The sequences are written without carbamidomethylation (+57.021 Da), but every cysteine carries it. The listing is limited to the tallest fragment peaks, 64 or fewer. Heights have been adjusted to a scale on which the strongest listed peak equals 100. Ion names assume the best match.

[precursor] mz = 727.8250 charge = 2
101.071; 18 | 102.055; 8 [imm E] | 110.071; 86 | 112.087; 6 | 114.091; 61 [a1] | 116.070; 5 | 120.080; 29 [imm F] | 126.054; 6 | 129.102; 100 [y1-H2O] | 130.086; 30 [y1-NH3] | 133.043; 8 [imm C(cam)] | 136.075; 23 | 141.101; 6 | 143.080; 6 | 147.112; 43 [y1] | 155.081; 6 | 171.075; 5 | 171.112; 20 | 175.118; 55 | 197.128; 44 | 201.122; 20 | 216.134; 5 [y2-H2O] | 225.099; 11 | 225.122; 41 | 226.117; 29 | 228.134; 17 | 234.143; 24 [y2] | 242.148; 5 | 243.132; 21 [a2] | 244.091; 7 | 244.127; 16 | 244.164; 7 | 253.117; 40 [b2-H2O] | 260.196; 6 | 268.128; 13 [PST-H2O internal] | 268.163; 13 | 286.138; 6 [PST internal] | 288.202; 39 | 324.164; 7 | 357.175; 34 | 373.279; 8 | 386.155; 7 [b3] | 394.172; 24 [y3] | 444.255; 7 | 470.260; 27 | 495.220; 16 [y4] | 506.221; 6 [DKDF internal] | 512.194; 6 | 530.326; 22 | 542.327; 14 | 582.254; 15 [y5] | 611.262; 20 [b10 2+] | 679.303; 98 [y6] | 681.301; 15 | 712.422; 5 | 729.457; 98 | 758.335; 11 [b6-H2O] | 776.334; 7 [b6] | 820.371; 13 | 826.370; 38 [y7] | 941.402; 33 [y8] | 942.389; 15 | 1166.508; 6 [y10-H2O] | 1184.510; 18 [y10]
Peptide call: [+42.0106]-VEDKDFPSTCSK
Assignment confidence: 0.90
PTMs: acetylation on the N-terminus
Formula: C61H95N15O24S
Calculated monoisotopic mass: 1453.6395 Da
Precursor error: -2.8 ppm
Explained intensity: 47%
Bonds covered: 10 of 11
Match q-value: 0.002
From protein: Basic helix-loop-helix ARNT-like protein 1 (BMAL1, O00327)
Location: 260-271
Measured neutral mass: 1453.635 Da

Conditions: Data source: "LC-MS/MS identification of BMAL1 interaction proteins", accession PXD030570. The sample was sourced from Homo sapiens. The proteins were cleaved with trypsin. The measurements used Q Exactive as the mass spectrometer and HCD for fragmentation.